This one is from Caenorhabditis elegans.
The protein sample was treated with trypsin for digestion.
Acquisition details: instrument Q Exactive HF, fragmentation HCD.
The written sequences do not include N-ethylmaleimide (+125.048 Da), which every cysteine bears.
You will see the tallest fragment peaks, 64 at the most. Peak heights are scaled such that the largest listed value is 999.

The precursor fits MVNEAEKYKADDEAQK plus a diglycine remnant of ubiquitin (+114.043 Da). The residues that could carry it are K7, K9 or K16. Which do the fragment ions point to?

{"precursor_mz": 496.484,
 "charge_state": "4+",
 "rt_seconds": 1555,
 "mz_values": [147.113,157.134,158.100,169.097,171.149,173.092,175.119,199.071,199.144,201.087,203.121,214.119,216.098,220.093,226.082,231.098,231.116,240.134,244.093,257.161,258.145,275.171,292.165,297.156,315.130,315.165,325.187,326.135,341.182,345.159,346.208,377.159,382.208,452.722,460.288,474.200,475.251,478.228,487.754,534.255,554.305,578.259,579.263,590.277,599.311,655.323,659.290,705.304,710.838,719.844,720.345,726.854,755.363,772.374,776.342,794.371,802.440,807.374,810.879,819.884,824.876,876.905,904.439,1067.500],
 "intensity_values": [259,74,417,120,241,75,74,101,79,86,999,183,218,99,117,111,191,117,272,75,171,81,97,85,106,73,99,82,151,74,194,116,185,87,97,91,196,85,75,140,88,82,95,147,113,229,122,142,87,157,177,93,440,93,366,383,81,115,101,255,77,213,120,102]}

Modified at K7: MVNEAEK[+114.0429]YKADDEAQK. y9++ at 534.255, y8 at 904.439 and y9 at 1067.500 can be explained by K7 but not by K9. y1 at 147.113, y4 at 475.251 and y7 at 776.342 can be explained by K7 but not by K16.

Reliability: 99%
Fragment annotation: 147.11: y1; 173.09: internal-EA-CO; 201.09: internal-EA; 203.12: a2; 214.12: internal-VN; 216.10: internal-NE-CO; 226.08: internal-NE-H2O; 231.12: b2; 244.09: internal-NE; 257.16: y2-H2O; 258.15: y2-NH3; 275.17: y2; 292.17: internal-YK; 315.13: internal-NEA; 315.17: internal-KAD; 345.16: b3; 346.21: y3; 452.72: y8++; 474.20: b4; 475.25: y4; 478.23: internal-YKAD; 534.26: y9++; 590.28: y5; 655.32: y10++; 705.30: y6; 710.84: y11-H2O++; 719.84: y11++; 720.35: y11++ isotope; 755.36: y12++; 776.34: y7; 810.88: y13-H2O++; 819.88: y13++; 876.91: y14++; 904.44: y8; 1067.50: y9